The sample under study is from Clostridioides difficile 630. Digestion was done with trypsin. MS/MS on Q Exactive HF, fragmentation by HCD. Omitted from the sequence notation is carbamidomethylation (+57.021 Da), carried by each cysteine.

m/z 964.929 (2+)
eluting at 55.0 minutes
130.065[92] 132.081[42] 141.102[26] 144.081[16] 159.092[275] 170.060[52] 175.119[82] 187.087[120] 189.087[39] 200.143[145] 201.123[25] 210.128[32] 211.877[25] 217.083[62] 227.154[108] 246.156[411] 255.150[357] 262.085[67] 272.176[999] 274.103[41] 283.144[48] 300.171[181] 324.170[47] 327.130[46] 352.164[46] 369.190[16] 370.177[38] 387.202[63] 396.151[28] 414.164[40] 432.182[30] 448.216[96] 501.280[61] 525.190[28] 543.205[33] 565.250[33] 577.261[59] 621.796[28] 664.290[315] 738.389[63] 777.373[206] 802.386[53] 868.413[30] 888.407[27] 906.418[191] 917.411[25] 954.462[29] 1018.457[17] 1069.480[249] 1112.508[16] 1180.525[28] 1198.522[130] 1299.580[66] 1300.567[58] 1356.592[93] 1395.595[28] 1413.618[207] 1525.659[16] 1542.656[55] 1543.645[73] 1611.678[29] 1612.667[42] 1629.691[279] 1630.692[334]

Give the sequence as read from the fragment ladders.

The 2+ precursor ion, m/z 964.929, has neutral mass 1927.843 Da.

y ions in order from the C-terminus, measured from water plus a proton (19.018):
y1 175.119: +156.101 = R
y2 246.156: +71.037 = A
y4 448.216: +202.060 = a gap that could be A + M, or D + S
y5 577.261: +129.045 = E
y6 664.290: +87.029 = S
y7 777.373: +113.083 = L/I
y8 906.418: +129.045 = E
y9 1069.480: +163.062 = Y
y10 1198.522: +129.042 = E
y11 1299.580: +101.058 = T
y12 1356.592: +57.012 = G
y13 1413.618: +57.026 = G
y14 1542.656: +129.038 = E
y15 1629.691: +87.035 = S
Intact peptide (MH+) less the final y ion: 299.16 = a gap that could be L/I + W

The b series is read from the N-terminus and starts from a proton (1.007):
b2 300.171: +299.164 = a gap that could be L/I + W
b3 387.202: +87.031 = S

Partial sequence: {299.164}SEGGTEYELSE{202.060}AR. Any L could be I.

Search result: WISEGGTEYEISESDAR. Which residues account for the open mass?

The gap of 299.164 is WI, calculated 299.163.
The gap of 202.060 is SD, calculated 202.059.
Its calculated mass is 1927.844 Da, and the precursor gives 1927.843.

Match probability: 0.99
Identified fragments: [(159.092, "imm W"), (175.119, "y1"), (189.087, "internal-SE-CO"), (201.123, "internal-IS"), (217.083, "internal-SE"), (246.156, "y2"), (272.176, "a2"), (274.103, "internal-SEG"), (300.171, "b2"), (369.190, "b3-H2O"), (387.202, "b3"), (448.216, "y4"), (577.261, "y5"), (664.290, "y6"), (777.373, "y7"), (888.407, "y8-H2O"), (906.418, "y8"), (1069.480, "y9"), (1198.522, "y10"), (1299.580, "y11"), (1356.592, "y12"), (1395.595, "y13-H2O"), (1413.618, "y13"), (1542.656, "y14"), (1611.678, "y15-H2O"), (1612.667, "y15-NH3"), (1629.691, "y15"), (1630.692, "y15 isotope")]